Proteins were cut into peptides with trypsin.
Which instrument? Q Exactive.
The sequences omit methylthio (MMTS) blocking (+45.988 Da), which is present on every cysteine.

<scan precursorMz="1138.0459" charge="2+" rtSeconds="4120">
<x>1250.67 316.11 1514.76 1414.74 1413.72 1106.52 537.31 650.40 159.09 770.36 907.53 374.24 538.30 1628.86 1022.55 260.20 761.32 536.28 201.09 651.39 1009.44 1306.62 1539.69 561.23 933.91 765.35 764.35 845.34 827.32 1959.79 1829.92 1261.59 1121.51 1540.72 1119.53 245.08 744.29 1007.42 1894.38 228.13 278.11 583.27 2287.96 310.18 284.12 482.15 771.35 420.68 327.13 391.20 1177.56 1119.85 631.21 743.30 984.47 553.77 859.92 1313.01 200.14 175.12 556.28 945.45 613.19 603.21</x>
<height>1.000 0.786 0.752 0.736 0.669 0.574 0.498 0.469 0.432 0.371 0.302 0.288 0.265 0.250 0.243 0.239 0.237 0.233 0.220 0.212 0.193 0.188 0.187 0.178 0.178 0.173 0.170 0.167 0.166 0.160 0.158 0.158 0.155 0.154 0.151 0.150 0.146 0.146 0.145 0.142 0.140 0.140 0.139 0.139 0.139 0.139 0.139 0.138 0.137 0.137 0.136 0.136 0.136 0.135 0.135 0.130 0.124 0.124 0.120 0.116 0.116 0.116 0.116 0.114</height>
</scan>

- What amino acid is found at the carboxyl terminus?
  Lysine, symbol K.

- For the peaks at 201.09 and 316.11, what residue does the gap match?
  Gap: 115.02 | Match: aspartate (D) | Residue mass: 115.03

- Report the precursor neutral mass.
  2274.077 Da, obtained as 2 × (m/z − 1.00728).

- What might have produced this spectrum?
  1. AEDMSNLTYLN(deam)DASVLYNLK: 0.98

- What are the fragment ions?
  {"y11": 1250.67, "b3": 316.11, "y13": 1514.76, "y12": 1413.72, "y4": 537.31, "y5": 650.40, "y8": 907.53, "y3": 374.24, "y9": 1022.55, "y2": 260.20, "b7": 761.32, "b2": 201.09, "b8-NH3": 845.34, "int. ED": 245.08, "b7-NH3": 744.29, "b9-H2O": 1007.42, "int. NL": 228.13, "int. YN": 278.11, "int. LYN": 391.20, "b6-NH3": 631.21, "b7-H2O": 743.30, "int. NL-CO": 200.14}

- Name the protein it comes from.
  Myosin heavy chain, muscle-like isoform X2 (LOC103524328, A0A3Q0JLG5), residues 89 to 108.

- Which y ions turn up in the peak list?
  y2, y3, y4, y5, y8, y9, y11, y12 and y13.